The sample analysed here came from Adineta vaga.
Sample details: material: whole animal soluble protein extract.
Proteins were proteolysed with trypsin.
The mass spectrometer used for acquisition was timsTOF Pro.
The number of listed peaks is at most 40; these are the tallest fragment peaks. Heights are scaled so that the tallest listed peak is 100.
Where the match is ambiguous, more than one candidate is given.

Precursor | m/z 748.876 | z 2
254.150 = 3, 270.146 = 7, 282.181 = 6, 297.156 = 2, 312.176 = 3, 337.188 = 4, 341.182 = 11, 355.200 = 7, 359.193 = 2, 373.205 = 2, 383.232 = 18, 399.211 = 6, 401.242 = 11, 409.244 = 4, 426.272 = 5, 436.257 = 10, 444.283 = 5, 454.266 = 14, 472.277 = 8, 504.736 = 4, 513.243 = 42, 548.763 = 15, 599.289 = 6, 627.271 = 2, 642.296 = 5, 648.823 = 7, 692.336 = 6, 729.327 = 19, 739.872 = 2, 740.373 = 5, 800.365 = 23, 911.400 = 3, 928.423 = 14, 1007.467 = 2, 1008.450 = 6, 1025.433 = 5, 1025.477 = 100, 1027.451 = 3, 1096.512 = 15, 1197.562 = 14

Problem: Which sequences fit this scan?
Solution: LSVTAPQASQDSHR
Match confidence: 99%
Other candidates: none close

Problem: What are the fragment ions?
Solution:
270.146  int TAP
282.181  b3-H2O
297.156  int APQ
312.176  y2
359.193  int SVTA
383.232  b4-H2O
399.211  y3
401.242  b4
444.283  a5
454.266  b5-H2O
472.277  b5
504.736  y9-NH3++
513.243  y9++
548.763  y10++
599.289  y11++
627.271  int PQASQD
642.296  y5
648.823  y12++
692.336  y13++
729.327  y6
739.872  precursor-H2O++
800.365  y7
911.400  y8-NH3
928.423  y8
1007.467  y9-H2O
1008.450  y9-NH3
1025.477  y9
1096.512  y10
1197.562  y11

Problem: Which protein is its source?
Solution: Uncharacterized protein (XAT740_LOCUS46353, A0A815ZZR7, Adineta ricciae), residues 64 to 77; the same sequence is also encoded elsewhere (other genes: 3).

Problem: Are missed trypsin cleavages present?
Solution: Count: 0.

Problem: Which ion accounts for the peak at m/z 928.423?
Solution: The peak at m/z 928.423 is the ion y8, which here means the last 8 residues (QASQDSHR), charge 1+.